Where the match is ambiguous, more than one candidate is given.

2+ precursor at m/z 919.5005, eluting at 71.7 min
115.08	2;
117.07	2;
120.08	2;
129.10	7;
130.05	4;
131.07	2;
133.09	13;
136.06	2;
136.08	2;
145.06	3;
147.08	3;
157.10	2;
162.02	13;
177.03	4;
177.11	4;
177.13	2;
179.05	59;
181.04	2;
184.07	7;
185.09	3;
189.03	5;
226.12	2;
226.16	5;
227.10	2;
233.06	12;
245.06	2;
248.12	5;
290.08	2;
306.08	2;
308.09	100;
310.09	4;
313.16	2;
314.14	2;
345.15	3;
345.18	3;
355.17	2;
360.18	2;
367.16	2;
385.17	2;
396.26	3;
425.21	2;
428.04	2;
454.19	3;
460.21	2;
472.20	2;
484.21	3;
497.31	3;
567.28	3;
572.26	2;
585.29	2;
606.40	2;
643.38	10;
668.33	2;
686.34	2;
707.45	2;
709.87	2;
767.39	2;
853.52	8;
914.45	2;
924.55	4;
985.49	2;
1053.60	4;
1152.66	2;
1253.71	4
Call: SPEGTLTVEAPLPKAVTQ
Posterior probability: 0.99
Alternative assignments: none
Calculated monoisotopic mass: 1836.9833 Da
Precursor error: +1.7 ppm
Explained intensity: 19%
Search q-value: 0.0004
Protein match: Heat shock protein beta-1 (Hspb1, P14602)
Protein positions: 162-179
Fragment annotation:
115.08	2 none;
117.07	2 none;
120.08	2 none;
129.10	7 none;
130.05	4 y1-NH3;
131.07	2 none;
133.09	13 none;
136.06	2 none;
136.08	2 none;
145.06	3 none;
147.08	3 y1;
157.10	2 a2;
162.02	13 none;
177.03	4 none;
177.11	4 none;
177.13	2 none;
179.05	59 none;
181.04	2 none;
184.07	7 none;
185.09	3 b2;
189.03	5 none;
226.12	2 none;
226.16	5 none;
227.10	2 none;
233.06	12 none;
245.06	2 none;
248.12	5 y2;
290.08	2 none;
306.08	2 none;
308.09	100 none;
310.09	4 none;
313.16	2 none;
314.14	2 b3;
345.15	3 none;
345.18	3 none;
355.17	2 none;
360.18	2 none;
367.16	2 none;
385.17	2 none;
396.26	3 none;
425.21	2 none;
428.04	2 none;
454.19	3 b5-H2O;
460.21	2 none;
472.20	2 b5;
484.21	3 none;
497.31	3 none;
567.28	3 b6-H2O;
572.26	2 none;
585.29	2 b6;
606.40	2 none;
643.38	10 y6;
668.33	2 b7-H2O;
686.34	2 b7;
707.45	2 none;
709.87	2 none;
767.39	2 b8-H2O;
853.52	8 y8;
914.45	2 b9;
924.55	4 y9;
985.49	2 b10;
1053.60	4 y10;
1152.66	2 y11;
1253.71	4 y12

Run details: Origin (species): Mus musculus. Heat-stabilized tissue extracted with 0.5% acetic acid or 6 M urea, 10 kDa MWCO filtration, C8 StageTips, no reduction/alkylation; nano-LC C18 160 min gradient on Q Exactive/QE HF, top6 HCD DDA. Digestion: none; peptides measured without protease treatment. Which fragmentation method? HCD.